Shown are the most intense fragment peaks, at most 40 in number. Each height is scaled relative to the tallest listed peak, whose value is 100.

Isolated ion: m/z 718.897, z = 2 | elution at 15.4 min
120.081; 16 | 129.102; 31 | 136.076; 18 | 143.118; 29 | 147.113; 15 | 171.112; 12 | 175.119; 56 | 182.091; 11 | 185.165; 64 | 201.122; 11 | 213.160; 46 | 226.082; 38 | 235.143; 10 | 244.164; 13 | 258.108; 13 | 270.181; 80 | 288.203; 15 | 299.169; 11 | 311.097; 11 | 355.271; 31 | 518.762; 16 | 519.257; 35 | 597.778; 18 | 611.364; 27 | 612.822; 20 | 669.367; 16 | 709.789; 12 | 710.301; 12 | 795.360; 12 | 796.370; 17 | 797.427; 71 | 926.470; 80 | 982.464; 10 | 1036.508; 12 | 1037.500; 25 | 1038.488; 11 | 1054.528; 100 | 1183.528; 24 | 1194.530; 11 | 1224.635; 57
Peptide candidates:
1. VLGIQEGESHVIR, 99%
Modified residues: none
Calculated monoisotopic mass: 1435.7783 Da
Share of listed intensity explained: 70%
Bond coverage: 9 of 12
Peak annotations:
ion	m/z
y1	175.119
y2	288.203
y5	611.364
y7	797.427
y8	926.470
y9	1054.528
y11	1224.635
y11^2+	612.822
y12^2+	669.367
b2	213.160
b3	270.181
y9-H2O	1036.508
y9-NH3	1037.500
y9-H2O^2+	518.762
y9-NH3^2+	519.257
a2	185.165
LG-CO internal	143.118
LG internal	171.112
QE internal	258.108
GIQ internal	299.169

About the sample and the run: The protease used was trypsin. Instrument: Q Exactive HF (fragmentation by HCD).